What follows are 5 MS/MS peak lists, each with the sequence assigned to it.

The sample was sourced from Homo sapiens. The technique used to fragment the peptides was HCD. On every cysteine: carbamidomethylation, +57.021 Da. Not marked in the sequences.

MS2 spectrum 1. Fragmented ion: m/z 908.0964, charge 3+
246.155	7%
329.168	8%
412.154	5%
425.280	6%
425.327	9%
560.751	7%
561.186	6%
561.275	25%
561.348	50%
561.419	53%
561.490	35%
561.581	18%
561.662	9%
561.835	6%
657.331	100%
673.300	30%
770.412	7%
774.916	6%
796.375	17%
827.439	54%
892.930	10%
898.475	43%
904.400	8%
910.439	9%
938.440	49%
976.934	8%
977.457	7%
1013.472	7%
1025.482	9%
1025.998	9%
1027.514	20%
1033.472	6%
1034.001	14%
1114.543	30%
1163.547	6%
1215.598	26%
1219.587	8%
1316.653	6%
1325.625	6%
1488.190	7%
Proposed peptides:
- GGGGGGSSRPPAPQENTTSEAGLPQGEAR [very likely]
Modifications: none | Precursor error: -1.1 ppm | Bonds covered: 12 of 28 | Stretches of unproven order: G1-R9, P10-A12, P13-Q14, E15-N16, P24-E27, A28-R29
Peak identities:
246.155	7% [y2]
329.168	8% [y6 2+]
412.154	5% [b7-H2O]
425.280	6% [?]
425.327	9% [?]
560.751	7% [?]
561.186	6% [?]
561.275	25% [?]
561.348	50% [?]
561.419	53% [?]
561.490	35% [?]
561.581	18% [?]
561.662	9% [?]
561.835	6% [?]
657.331	100% [y6]
673.300	30% [b9]
770.412	7% [y7]
774.916	6% [?]
796.375	17% [?]
827.439	54% [y8]
892.930	10% [y17 2+]
898.475	43% [y9]
904.400	8% [b20-NH3 2+]
910.439	9% [?]
938.440	49% [b12]
976.934	8% [b22 2+]
977.457	7% [?]
1013.472	7% [?]
1025.482	9% [y20 2+]
1025.998	9% [?]
1027.514	20% [y10]
1033.472	6% [b23 2+]
1034.001	14% [?]
1114.543	30% [y11]
1163.547	6% [b14]
1215.598	26% [y12]
1219.587	8% [?]
1316.653	6% [y13]
1325.625	6% [?]
1488.190	7% [?]

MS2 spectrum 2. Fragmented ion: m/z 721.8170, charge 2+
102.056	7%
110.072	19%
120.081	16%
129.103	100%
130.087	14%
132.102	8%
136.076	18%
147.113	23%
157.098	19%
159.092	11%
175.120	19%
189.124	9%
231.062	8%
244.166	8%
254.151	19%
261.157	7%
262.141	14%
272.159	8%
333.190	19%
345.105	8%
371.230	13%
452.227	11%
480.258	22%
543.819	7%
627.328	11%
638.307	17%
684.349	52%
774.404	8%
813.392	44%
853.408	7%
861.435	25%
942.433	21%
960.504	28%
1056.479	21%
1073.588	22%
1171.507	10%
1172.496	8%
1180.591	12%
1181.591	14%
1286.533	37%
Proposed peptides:
- GVN[Deamidated]DNEEGFFSAR [near certain]
Modifications: deamidation on N3 | Precursor error: +5.9 ppm | Bonds covered: 10 of 12 | Stretches of unproven order: G1-V2, S11-A12
Peak identities:
102.056	7% [Imm-E]
110.072	19% [?]
120.081	16% [Imm-F]
129.103	100% [a2]
130.087	14% [?]
132.102	8% [?]
136.076	18% [?]
147.113	23% [?]
157.098	19% [b2]
159.092	11% [?]
175.120	19% [y1]
189.124	9% [?]
231.062	8% [int. N[Deamidated]D]
244.166	8% [?]
254.151	19% [?]
261.157	7% [?]
262.141	14% [?]
272.159	8% [?]
333.190	19% [y3]
345.105	8% [int. N[Deamidated]DN]
371.230	13% [?]
452.227	11% [?]
480.258	22% [y4]
543.819	7% [?]
627.328	11% [y5]
638.307	17% [?]
684.349	52% [y6]
774.404	8% [?]
813.392	44% [y7]
853.408	7% [?]
861.435	25% [?]
942.433	21% [y8]
960.504	28% [?]
1056.479	21% [y9]
1073.588	22% [?]
1171.507	10% [y10]
1172.496	8% [?]
1180.591	12% [?]
1181.591	14% [?]
1286.533	37% [y11]

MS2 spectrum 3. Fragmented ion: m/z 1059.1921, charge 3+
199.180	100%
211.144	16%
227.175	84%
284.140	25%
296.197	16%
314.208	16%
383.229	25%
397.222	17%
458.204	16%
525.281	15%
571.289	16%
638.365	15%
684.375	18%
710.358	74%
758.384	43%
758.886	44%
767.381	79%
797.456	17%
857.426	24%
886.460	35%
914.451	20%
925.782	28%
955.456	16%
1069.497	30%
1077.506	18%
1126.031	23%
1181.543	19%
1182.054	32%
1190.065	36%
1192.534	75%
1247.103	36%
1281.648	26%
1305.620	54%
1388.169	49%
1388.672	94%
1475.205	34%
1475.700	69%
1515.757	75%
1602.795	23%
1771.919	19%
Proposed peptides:
- ILSSPWIQICNNFSPIIDYFPGTHN[Deamidated]KL [very likely]
Modifications: deamidation on N25 | Precursor error: -9.6 ppm | Bonds covered: 12 of 26 | Stretches of unproven order: P5-W6, C10-F13, P15-I16, D18-Y19, F20-L27
Peak identities:
199.180	100% [a2]
211.144	16% [int. PI]
227.175	84% [b2]
284.140	25% [int. PW]
296.197	16% [b3-H2O]
314.208	16% [b3]
383.229	25% [b4-H2O]
397.222	17% [int. PWI]
458.204	16% [?]
525.281	15% [int. PWIQ]
571.289	16% [?]
638.365	15% [int. PWIQI]
684.375	18% [b6]
710.358	74% [?]
758.384	43% [y13 2+]
758.886	44% [y13 2+ isotope]
767.381	79% [?]
797.456	17% [b7]
857.426	24% [?]
886.460	35% [?]
914.451	20% [y8]
925.782	28% [?]
955.456	16% [?]
1069.497	30% [y18 2+]
1077.506	18% [?]
1126.031	23% [y19 2+]
1181.543	19% [y20-NH3 2+]
1182.054	32% [y20-NH3 2+ isotope]
1190.065	36% [y20 2+]
1192.534	75% [y10]
1247.103	36% [?]
1281.648	26% [?]
1305.620	54% [y11]
1388.169	49% [y23 2+]
1388.672	94% [y23 2+ isotope]
1475.205	34% [y25 2+]
1475.700	69% [y25 2+ isotope]
1515.757	75% [y13]
1602.795	23% [y14]
1771.919	19% [?]

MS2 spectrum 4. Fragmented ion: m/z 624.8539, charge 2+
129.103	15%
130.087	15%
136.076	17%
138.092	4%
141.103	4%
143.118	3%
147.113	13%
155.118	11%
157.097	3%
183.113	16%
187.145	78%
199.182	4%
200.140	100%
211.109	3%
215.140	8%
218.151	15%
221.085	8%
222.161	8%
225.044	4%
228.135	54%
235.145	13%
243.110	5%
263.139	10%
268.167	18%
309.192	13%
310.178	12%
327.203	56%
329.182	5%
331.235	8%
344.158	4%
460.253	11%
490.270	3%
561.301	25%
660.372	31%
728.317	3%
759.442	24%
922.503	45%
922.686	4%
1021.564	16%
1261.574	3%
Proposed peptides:
- NLVYVVTNQAK [near certain]
Modifications: none | Precursor error: +4.7 ppm | Bonds covered: 8 of 10 | Stretches of unproven order: N1-L2, N8-Q9
Peak identities:
129.103	15% [y1-H2O]
130.087	15% [y1-NH3]
136.076	17% [Imm-Y]
138.092	4% [?]
141.103	4% [?]
143.118	3% [?]
147.113	13% [y1]
155.118	11% [?]
157.097	3% [?]
183.113	16% [?]
187.145	78% [?]
199.182	4% [?]
200.140	100% [a2]
211.109	3% [b2-NH3]
215.140	8% [?]
218.151	15% [y2]
221.085	8% [?]
222.161	8% [?]
225.044	4% [?]
228.135	54% [b2]
235.145	13% [int. VY-CO]
243.110	5% [int. NQ]
263.139	10% [int. VY]
268.167	18% [?]
309.192	13% [b3-H2O]
310.178	12% [b3-NH3]
327.203	56% [b3]
329.182	5% [y3-NH3]
331.235	8% [?]
344.158	4% [int. TNQ]
460.253	11% [y4]
490.270	3% [b4]
561.301	25% [y5]
660.372	31% [y6]
728.317	3% [?]
759.442	24% [y7]
922.503	45% [y8]
922.686	4% [?]
1021.564	16% [y9]
1261.574	3% [?]

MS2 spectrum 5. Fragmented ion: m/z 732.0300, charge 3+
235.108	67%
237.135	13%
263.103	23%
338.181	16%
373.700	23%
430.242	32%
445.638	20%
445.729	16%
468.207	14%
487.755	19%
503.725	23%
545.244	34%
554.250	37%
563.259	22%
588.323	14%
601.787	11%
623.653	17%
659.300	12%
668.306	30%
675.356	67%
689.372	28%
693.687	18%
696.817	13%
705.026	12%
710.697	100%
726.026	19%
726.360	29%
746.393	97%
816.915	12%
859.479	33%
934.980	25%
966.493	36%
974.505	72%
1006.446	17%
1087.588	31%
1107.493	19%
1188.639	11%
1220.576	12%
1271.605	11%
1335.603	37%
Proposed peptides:
- DFSGRPQM[Oxidation]ATLDIASNNRKG [near certain]
Modifications: oxidation on M8 | Precursor error: +3.9 ppm | Bonds covered: 11 of 19 | Stretches of unproven order: S3-R5, P6-M8, N16-G20
Peak identities:
235.108	67% [a2]
237.135	13% [?]
263.103	23% [b2]
338.181	16% [y6 2+]
373.700	23% [y7 2+]
430.242	32% [y8 2+]
445.638	20% [?]
445.729	16% [?]
468.207	14% [b8 2+]
487.755	19% [y9 2+]
503.725	23% [b9 2+]
545.244	34% [b5-H2O]
554.250	37% [b10 2+]
563.259	22% [b5]
588.323	14% [y5]
601.787	11% [b11-H2O 2+]
623.653	17% [?]
659.300	12% [b12-H2O 2+]
668.306	30% [b12 2+]
675.356	67% [y6]
689.372	28% [?]
693.687	18% [y19 3+]
696.817	13% [?]
705.026	12% [?]
710.697	100% [precursor-CH4SO 3+]
726.026	19% [precursor-H2O 3+]
726.360	29% [precursor-NH3 3+]
746.393	97% [y7]
816.915	12% [?]
859.479	33% [y8]
934.980	25% [?]
966.493	36% [y18 2+]
974.505	72% [y9]
1006.446	17% [b9]
1087.588	31% [y10]
1107.493	19% [b10]
1188.639	11% [y11]
1220.576	12% [b11]
1271.605	11% [b12-CH4SO]
1335.603	37% [b12]